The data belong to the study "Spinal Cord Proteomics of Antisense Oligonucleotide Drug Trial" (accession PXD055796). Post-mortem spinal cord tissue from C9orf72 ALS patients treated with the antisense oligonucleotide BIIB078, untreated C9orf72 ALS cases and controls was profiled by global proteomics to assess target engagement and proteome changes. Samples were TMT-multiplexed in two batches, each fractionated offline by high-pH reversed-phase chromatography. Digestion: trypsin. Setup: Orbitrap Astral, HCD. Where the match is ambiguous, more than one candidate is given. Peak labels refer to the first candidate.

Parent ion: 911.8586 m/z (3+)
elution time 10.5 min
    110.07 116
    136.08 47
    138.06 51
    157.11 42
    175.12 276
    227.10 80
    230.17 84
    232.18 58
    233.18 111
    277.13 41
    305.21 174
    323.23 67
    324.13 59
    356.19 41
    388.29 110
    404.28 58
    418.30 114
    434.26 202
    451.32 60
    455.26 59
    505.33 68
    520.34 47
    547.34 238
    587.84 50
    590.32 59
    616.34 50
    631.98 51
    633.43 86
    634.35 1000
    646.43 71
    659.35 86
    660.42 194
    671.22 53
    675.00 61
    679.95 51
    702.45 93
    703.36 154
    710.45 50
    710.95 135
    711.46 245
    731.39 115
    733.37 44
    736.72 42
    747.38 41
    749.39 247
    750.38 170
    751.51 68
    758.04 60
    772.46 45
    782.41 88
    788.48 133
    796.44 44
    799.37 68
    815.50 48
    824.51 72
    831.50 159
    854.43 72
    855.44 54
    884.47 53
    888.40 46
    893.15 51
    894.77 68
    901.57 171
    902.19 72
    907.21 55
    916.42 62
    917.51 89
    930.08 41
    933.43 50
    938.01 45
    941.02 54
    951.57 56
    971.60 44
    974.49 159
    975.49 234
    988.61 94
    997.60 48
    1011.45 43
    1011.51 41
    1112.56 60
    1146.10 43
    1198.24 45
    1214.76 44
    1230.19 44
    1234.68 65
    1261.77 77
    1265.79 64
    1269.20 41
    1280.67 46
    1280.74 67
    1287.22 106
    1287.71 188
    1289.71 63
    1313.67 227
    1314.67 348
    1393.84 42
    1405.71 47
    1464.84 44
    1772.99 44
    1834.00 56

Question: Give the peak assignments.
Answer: {"y1": 175.12, "y6": 634.35, "y9": 974.49, "y12": 1313.67, "b1": 434.26, "b2": 547.34, "b3": 660.42, "b4": 788.48, "b5": 901.57, "b7++": 710.95, "y1-H2O": 157.11, "y6-H2O": 616.34, "b7-NH3++": 702.45, "b9-NH3++": 815.50, "cleaved tag": 305.21, "y12 isotope": 1314.67}

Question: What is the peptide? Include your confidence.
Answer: (tmtpro)-ELLQLSK(tmtpro)PELPQDGTSTLR (prob. 99%)

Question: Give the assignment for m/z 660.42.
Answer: The m/z 660.42 peak is b3, meaning the first 3 residues (ELL), charge 1+.

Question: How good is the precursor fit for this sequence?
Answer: The m/z calculates to 911.8596, so the error is -1.1 ppm.

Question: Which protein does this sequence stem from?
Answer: Proenkephalin-A (PENK, P01210), residues 67 to 85.